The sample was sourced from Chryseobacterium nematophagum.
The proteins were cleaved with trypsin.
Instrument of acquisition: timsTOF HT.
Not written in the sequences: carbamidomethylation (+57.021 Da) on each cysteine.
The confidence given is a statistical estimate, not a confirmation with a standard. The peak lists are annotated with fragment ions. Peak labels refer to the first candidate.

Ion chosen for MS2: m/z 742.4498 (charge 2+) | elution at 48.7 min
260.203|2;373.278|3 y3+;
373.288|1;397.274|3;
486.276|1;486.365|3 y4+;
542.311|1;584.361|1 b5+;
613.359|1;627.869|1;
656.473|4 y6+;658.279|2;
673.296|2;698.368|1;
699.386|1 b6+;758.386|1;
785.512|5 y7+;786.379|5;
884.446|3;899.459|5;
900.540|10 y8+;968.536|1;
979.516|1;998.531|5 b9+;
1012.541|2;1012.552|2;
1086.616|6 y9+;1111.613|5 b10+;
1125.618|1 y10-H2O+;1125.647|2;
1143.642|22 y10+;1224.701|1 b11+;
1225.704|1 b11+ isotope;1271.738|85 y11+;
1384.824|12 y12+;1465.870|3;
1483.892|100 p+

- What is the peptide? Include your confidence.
  VIKGWDEGILLLK
Reliability: 99%